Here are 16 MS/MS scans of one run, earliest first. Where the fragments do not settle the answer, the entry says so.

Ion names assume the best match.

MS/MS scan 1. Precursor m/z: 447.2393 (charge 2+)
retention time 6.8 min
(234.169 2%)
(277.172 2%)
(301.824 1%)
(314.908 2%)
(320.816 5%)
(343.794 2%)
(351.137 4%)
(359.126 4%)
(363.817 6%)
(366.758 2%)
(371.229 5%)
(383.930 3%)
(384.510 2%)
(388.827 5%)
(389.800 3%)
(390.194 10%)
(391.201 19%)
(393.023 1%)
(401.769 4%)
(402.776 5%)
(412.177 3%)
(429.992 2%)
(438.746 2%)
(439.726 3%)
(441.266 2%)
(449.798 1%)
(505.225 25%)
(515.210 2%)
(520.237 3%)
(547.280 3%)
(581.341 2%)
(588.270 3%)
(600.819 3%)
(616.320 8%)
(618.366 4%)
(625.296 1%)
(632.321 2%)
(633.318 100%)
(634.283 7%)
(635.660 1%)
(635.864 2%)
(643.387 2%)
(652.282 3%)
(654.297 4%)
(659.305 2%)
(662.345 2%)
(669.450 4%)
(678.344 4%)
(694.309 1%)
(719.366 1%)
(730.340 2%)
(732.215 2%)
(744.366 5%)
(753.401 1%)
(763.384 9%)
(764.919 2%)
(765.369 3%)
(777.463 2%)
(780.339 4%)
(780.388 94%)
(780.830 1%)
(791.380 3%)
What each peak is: y4 (390.194), y5 +D (505.225), y7 +FK (780.388), b5 (633.318), b7-NH3 (730.340), internal FKD (391.201), internal FKDE (520.237)
Best match: IFKDEGGK
Confidence: 85%
Close rivals: anything else 15%
Cleavages seen: 4 of 7; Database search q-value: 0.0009

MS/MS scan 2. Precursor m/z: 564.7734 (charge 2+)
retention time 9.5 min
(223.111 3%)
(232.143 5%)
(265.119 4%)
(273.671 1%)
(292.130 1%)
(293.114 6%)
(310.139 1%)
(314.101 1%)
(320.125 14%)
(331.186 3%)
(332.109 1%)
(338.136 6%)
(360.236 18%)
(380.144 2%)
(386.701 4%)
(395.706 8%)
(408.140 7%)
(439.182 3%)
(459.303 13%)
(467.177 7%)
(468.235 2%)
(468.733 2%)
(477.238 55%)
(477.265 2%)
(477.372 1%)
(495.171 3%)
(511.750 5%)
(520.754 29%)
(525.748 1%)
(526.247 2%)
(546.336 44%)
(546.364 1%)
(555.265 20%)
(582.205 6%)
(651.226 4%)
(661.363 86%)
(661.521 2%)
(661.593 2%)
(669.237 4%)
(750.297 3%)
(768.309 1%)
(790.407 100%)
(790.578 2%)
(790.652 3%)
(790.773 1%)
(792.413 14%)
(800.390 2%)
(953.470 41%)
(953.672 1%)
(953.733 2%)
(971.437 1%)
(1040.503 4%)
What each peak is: -
Best match: unidentified

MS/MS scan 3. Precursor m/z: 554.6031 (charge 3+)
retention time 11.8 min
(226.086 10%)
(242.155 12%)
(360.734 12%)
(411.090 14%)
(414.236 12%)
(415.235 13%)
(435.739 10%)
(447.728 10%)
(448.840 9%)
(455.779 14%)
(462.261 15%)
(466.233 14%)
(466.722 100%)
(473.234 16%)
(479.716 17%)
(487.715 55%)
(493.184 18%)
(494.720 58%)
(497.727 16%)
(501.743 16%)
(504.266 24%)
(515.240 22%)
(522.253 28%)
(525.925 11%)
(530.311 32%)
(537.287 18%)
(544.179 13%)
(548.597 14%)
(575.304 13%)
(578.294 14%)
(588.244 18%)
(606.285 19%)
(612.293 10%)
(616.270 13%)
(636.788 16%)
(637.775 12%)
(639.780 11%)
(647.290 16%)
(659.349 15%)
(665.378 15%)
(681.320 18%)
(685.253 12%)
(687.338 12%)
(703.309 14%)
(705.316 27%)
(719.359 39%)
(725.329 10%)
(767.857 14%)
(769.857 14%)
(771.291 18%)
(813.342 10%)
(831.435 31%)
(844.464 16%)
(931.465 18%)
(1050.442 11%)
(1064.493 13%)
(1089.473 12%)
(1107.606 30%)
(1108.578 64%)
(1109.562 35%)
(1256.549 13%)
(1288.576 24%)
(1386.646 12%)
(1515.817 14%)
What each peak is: -
Best match: unassigned

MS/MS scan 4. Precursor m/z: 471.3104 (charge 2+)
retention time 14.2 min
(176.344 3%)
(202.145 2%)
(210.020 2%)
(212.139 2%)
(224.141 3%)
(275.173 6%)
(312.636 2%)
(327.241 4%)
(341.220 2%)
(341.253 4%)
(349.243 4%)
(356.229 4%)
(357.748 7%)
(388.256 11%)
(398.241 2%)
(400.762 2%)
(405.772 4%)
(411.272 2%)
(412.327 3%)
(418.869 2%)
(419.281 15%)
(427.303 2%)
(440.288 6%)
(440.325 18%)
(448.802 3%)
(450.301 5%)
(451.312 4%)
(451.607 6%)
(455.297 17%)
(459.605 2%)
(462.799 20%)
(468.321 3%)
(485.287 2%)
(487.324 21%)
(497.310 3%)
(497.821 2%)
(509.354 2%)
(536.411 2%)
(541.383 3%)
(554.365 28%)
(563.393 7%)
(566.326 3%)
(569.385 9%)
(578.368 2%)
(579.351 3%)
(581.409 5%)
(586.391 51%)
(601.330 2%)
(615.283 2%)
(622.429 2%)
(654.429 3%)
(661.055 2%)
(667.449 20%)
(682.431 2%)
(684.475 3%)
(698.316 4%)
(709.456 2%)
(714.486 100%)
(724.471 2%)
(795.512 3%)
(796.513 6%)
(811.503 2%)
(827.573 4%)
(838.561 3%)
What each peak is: -
Best match: no peptide assigned

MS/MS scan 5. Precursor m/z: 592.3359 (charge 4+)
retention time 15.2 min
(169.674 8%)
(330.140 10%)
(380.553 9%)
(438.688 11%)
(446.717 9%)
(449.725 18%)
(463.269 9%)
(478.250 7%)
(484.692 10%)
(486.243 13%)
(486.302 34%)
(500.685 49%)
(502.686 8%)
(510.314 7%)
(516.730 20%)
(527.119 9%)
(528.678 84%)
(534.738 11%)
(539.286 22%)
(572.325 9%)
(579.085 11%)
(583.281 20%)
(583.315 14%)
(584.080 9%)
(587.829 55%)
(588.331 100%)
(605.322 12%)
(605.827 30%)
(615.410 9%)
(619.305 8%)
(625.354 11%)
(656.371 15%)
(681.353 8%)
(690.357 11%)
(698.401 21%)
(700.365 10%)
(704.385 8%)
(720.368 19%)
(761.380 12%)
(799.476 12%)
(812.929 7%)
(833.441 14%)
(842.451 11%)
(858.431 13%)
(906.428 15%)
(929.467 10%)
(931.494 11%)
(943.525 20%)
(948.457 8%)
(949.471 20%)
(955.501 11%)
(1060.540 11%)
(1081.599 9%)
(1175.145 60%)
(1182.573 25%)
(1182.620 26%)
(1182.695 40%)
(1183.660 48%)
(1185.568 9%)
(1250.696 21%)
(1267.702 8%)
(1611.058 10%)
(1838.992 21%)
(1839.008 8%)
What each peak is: y4 (486.302), y7 +GQK (799.476), y9 +GS (943.525), y11³⁺ +PV (380.553), y12 +Q (1267.702), y13²⁺ +K (698.401), y18 (1839.008), y19³⁺ +K (656.371), b6 (625.354), b17²⁺ (812.929), b11-H2O (1081.599), b12-H2O²⁺ (605.322), b12-NH3²⁺ (605.827), p-H2O⁴⁺ (587.829), p²⁺ (1183.660), internal GSGQ (330.140)
Best match: QSIAKPATSSKQPVGSGQKPLTR
Confidence: 90%
Cleavages seen: 10 of 22; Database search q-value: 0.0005

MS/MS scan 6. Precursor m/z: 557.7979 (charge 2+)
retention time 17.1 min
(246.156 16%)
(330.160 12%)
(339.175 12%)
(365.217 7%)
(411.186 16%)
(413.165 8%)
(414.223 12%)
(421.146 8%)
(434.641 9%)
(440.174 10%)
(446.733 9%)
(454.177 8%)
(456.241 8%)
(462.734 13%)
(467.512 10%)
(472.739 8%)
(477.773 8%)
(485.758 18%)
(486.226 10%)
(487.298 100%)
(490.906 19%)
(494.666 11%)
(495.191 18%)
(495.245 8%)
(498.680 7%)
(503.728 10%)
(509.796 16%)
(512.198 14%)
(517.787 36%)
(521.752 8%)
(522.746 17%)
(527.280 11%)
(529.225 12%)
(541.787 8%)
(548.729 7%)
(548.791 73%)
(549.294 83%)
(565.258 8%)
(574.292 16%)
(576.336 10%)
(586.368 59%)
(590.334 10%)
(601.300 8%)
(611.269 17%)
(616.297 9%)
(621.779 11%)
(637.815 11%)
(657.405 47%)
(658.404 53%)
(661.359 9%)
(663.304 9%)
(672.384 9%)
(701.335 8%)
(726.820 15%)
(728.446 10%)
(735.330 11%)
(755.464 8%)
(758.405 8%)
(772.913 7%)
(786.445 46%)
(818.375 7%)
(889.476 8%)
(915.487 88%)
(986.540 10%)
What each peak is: y2 +AR (246.156), y4 +LQ (487.298), y5 +V (586.368), y6 +A (657.405), y7 +E (786.445), y8 +E (915.487), b5 (529.225), b4-H2O (440.174), b5-NH3 (512.198), b6-NH3 (611.269), p-H2O²⁺ (548.791), p-H2O²⁺ iso1 (549.294)
Best match: QAEEAVLQAR
Confidence: 99%
Cleavages seen: 6 of 9; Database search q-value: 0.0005; Source protein: Small ribosomal subunit protein mS26 (MRPS26, A0A8D1E475)

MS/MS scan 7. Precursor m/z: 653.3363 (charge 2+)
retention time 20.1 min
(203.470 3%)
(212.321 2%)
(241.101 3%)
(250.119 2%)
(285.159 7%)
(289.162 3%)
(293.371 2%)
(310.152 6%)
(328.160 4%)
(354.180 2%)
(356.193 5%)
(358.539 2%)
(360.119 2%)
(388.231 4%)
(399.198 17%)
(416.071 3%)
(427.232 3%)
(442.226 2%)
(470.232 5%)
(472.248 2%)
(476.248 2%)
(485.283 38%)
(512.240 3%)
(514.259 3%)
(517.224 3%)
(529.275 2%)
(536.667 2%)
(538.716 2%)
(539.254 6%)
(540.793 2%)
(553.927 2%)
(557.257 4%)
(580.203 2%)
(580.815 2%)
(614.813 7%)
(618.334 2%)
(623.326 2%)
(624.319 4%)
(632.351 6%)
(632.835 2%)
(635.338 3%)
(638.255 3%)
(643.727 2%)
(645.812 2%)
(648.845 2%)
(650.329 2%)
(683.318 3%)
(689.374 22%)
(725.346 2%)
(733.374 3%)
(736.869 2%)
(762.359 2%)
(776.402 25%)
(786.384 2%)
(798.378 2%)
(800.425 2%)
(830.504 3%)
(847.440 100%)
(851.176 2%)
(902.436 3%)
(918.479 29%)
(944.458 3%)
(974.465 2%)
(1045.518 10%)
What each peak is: -
Best match: unassigned

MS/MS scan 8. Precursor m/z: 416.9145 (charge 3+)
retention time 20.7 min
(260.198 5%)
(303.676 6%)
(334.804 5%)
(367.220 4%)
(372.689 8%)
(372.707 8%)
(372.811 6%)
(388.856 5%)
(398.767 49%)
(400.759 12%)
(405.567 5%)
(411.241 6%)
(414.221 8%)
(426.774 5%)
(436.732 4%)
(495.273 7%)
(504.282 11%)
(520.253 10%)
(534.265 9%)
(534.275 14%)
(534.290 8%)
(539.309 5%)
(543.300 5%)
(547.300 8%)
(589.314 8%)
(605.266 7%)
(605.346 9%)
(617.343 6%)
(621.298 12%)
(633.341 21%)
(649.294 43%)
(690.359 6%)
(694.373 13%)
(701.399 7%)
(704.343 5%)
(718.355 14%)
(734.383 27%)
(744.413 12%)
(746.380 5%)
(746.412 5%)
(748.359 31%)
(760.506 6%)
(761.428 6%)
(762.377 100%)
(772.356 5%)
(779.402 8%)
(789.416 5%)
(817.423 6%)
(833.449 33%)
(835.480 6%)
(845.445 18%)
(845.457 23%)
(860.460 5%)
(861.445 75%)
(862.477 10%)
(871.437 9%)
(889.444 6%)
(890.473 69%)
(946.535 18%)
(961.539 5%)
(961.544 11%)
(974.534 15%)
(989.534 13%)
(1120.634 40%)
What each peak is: -
Best match: not identified

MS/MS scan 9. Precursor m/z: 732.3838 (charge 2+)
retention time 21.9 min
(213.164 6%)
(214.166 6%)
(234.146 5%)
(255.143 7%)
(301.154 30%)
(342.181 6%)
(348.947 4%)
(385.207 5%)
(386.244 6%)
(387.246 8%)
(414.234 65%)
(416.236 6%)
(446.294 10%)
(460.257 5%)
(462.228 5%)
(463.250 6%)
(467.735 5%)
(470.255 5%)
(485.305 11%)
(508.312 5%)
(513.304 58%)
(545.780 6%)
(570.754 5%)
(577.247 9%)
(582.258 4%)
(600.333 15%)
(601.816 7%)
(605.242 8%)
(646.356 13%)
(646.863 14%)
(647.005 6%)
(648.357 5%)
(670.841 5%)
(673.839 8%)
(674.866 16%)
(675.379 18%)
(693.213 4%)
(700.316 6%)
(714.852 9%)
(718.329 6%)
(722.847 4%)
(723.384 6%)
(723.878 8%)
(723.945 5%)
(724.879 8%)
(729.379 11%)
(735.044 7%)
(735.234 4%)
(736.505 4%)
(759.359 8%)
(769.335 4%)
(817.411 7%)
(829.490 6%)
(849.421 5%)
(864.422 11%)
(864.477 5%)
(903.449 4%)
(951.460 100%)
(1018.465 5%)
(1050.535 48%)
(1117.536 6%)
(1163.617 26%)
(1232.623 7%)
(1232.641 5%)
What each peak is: y2 +SK (234.146), y4 +VL (446.294), y6 +SD (648.357), y8 +ES (864.422), y9 +S (951.460), y10 +V (1050.535), y11 +L (1163.617), y12²⁺ +K (646.356), y13²⁺ +G (674.866), b3 +DGK (301.154), b4 +L (414.234), b5 +V (513.304), b6 +S (600.333), b7 +E (729.379), b9 +SS (903.449), b10 +D (1018.465), b11 +V (1117.536), a5 (485.305), p-H2O²⁺ (723.384), p-NH3²⁺ (723.878), y12²⁺ iso1 (646.863)
Best match: DGKLVSESSDVLSK
Confidence: 99%
Cleavages seen: 12 of 13; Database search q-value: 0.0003

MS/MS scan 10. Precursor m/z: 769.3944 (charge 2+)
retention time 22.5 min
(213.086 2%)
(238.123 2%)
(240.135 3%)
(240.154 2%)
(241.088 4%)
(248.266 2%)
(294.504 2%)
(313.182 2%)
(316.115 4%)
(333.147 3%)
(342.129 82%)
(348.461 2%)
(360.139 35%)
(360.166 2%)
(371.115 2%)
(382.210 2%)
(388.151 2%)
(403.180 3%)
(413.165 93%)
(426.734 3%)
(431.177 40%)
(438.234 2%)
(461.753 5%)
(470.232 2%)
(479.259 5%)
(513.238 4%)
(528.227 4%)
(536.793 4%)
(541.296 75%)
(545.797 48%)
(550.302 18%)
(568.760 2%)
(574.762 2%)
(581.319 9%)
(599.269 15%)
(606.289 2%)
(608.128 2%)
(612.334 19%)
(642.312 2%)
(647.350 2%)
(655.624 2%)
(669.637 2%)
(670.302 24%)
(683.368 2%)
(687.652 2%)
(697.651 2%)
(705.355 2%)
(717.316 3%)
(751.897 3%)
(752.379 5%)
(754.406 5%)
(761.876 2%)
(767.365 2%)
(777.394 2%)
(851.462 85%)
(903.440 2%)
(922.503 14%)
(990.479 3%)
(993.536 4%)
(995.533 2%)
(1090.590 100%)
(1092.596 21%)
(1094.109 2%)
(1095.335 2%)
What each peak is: -
Best match: unassigned

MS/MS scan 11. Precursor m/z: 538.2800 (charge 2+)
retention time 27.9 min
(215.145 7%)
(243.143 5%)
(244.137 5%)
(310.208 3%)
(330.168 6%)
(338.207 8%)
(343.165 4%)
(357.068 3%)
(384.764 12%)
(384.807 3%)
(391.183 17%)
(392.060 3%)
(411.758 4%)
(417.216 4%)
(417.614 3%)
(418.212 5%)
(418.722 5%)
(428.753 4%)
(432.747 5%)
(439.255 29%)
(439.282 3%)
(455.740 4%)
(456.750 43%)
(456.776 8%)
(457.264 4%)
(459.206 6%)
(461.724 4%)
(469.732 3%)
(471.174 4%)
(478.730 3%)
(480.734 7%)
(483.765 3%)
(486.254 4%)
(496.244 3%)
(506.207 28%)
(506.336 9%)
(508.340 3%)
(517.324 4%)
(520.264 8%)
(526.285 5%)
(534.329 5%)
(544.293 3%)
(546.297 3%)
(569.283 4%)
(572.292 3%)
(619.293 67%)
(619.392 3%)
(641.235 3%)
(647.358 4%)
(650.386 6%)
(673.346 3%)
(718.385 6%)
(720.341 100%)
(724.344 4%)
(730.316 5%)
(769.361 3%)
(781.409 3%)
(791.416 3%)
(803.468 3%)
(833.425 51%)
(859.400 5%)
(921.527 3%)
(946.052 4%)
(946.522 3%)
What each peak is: -
Best match: not identified

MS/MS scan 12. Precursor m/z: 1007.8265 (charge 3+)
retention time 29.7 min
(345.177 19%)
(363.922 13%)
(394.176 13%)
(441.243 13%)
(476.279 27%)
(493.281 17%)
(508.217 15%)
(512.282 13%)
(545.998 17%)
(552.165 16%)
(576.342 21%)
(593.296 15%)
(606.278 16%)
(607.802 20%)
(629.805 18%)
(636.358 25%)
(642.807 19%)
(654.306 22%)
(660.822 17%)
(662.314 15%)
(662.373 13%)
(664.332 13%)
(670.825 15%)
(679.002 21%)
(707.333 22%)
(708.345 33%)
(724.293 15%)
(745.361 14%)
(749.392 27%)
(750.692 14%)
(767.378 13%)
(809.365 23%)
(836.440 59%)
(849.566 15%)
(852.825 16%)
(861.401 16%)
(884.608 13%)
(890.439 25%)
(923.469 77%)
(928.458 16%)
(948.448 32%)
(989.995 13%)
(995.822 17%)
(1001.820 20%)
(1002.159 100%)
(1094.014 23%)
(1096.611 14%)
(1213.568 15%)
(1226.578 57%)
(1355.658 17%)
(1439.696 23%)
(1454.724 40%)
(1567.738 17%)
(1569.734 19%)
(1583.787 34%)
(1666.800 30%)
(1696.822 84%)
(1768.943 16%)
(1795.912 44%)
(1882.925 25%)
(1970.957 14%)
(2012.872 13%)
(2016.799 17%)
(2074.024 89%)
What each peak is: y4 (476.279), y6 +SV (662.373), y7 +S (749.392), y8 +S (836.440), y9 +S (923.469), y12 +SSE (1226.578), y14 +NV (1439.696), y15 +Q (1567.738), y16 +V (1666.800), y21 (2074.024), b6 (707.333), b8 +PG (861.401), b9 +S (948.448), b12 +PPA (1213.568), b13²⁺ +A (642.807), b14 +A (1355.658), b15 +V (1454.724), b17 +QN (1696.822), b18 +V (1795.912), b19 +S (1882.925), y3-H2O (345.177), p-H2O³⁺ (1001.820), p-NH3³⁺ (1002.159), internal VQNV (441.243)
Best match: TGQEYKPGSPPAAAVQNVSSESSSSVLESK
Confidence: 99%
Cleavages seen: 16 of 29; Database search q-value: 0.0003

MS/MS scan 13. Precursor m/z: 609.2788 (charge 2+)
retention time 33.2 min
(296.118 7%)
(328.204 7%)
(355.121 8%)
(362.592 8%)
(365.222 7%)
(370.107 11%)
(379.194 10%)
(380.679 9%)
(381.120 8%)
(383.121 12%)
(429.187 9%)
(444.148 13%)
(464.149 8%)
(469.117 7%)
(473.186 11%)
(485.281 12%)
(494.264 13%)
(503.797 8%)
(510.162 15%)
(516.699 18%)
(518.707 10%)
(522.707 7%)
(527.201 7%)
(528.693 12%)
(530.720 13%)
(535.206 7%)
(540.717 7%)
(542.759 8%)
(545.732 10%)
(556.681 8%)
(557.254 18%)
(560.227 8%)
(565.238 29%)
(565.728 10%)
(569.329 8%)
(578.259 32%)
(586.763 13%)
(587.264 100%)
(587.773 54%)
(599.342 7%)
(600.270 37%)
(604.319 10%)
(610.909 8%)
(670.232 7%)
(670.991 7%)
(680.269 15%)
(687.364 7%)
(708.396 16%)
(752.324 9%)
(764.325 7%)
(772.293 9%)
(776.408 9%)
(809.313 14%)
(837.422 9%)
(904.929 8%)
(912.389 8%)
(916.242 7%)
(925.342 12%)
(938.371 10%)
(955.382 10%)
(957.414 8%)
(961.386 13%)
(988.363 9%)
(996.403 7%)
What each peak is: -
Best match: none found

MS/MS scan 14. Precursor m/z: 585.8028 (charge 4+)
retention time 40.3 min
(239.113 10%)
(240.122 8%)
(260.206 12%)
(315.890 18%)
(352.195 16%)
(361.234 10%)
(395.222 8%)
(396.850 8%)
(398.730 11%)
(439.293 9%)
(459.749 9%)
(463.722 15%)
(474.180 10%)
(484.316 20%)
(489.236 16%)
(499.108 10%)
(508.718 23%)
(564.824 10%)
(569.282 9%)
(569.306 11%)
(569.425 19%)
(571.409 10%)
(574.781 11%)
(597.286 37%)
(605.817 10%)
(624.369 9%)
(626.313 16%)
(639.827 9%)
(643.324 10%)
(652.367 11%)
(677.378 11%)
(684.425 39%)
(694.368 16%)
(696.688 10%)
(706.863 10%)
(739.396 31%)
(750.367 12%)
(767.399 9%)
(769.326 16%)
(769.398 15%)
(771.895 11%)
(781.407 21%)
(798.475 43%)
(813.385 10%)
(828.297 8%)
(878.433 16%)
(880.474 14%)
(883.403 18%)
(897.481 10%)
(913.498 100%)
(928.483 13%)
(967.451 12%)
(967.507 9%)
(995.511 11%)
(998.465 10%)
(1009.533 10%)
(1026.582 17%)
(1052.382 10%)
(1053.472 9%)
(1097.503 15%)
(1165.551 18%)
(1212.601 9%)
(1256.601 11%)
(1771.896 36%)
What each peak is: -
Best match: no reliable match

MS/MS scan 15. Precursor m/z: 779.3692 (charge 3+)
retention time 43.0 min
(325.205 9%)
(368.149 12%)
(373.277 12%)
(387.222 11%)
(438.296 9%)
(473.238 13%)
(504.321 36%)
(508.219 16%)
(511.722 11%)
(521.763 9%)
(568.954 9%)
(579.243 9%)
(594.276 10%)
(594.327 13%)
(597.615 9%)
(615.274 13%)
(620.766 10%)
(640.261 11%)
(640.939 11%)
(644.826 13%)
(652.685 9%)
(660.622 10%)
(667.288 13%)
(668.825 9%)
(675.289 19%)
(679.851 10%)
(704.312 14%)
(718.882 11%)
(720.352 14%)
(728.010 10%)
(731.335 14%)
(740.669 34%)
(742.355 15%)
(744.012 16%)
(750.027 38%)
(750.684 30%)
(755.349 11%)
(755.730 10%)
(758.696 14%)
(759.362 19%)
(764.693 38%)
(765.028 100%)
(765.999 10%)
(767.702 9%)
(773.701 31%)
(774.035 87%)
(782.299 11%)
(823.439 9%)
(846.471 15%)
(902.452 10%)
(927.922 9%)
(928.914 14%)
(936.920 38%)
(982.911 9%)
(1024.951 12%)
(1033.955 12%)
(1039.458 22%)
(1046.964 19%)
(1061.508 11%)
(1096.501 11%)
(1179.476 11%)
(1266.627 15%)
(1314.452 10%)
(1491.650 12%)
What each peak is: -
Best match: no confident match

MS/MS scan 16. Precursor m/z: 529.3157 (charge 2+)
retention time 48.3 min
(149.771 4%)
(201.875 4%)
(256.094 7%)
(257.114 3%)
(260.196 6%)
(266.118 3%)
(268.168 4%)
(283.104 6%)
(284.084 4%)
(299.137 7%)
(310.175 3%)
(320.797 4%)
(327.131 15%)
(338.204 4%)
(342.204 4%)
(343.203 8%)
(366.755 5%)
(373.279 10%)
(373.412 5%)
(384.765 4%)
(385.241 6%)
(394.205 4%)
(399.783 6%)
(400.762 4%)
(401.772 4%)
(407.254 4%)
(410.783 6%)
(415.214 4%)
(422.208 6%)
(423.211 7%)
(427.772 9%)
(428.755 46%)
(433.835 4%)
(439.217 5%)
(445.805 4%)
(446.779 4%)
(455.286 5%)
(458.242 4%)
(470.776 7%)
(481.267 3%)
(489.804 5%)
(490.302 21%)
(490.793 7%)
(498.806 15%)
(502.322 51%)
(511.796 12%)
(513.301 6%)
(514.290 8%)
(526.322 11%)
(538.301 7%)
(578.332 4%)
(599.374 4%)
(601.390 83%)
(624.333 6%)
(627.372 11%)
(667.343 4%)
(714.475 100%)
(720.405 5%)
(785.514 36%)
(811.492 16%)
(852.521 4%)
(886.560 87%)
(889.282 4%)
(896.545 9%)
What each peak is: y2 +IK (260.196), y3 +I (373.279), y5 +DI (601.390), y6 +L (714.475), y7 +A (785.514), y8-NH3 (896.545), b3-NH3 (256.094), b4-NH3 (327.131), b7-H2O (667.343), internal LDI (342.204), internal LDII (455.286)
Best match: GSQALDIIIK
Confidence: 90%
Cleavages seen: 5 of 9; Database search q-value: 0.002

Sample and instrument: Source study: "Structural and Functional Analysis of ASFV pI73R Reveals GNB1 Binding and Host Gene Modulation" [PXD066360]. The biological material was derived from Sus scrofa domesticus. The study characterises the African swine fever virus protein pI73R in wild boar lung cells. Cells overexpressing pI73R-GFP or GFP alone were compared by whole-proteome analysis, and GFP-trap affinity purification was used to map pI73R interactors in mock-infected and ASFV-infected cells. Whole-cell SDS lysates or GFP-Trap affinity purifications were digested with trypsin by FASP and desalted on C18 tips. Peptides were run by nanoElute reversed-phase LC (65 min gradient) on a timsTOF Pro. Experimental condition: strain: WSL (wild boar lung cell line); material: cells; genotype: overexpression of ASFV pI73R-GFP. Peptides were produced with trypsin as the protease. Instrument for these spectra: timsTOF Pro.